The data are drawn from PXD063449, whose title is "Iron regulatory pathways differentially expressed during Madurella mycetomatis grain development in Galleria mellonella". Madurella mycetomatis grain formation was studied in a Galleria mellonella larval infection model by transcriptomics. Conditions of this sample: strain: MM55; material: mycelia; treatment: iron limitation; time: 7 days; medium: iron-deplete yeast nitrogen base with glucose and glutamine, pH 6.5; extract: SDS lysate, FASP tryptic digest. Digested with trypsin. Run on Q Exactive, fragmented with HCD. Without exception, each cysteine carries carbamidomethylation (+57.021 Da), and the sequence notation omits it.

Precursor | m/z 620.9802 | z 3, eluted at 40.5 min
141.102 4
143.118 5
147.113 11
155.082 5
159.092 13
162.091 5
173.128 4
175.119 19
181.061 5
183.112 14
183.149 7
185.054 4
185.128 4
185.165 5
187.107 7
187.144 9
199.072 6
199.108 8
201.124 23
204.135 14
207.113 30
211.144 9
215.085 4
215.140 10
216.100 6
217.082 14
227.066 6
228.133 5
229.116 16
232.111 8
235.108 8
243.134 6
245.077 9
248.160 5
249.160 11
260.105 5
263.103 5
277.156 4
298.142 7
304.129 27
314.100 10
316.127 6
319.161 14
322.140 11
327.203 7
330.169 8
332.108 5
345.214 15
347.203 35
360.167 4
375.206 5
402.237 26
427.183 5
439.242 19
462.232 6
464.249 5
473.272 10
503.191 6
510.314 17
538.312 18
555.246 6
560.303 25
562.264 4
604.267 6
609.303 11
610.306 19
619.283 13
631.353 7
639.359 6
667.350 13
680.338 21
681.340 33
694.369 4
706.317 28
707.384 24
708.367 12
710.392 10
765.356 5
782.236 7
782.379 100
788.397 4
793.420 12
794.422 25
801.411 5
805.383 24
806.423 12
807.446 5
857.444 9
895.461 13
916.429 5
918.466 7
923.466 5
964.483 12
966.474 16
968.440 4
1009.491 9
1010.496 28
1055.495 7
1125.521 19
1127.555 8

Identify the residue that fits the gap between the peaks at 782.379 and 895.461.
The interval measures 113.082 and matches leucine or isoleucine (L/I), residue mass 113.084.

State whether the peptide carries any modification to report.
The answer is no.

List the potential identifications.
RAPGGVEDICVFSAGPTK (99%)

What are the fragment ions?
y1: 147.11
int SAG: 216.10
y5-H2O++: 228.13
y2: 248.16
y3-H2O: 327.20
y3: 345.21
y4: 402.24
b5: 439.24
y5: 473.27
a6: 510.31
b6: 538.31
y6: 560.30
a7: 639.36
b7: 667.35
y7: 707.38
b8-NH3: 765.36
b8: 782.38
b9: 895.46
y9: 966.47
b10: 1055.50

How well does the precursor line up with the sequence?
Compared with the calculated m/z (620.9806), the error amounts to -0.7 ppm.

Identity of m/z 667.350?
The peak at m/z 667.350 comes from b7, that is, the first 7 residues (RAPGGVE), charge 1+.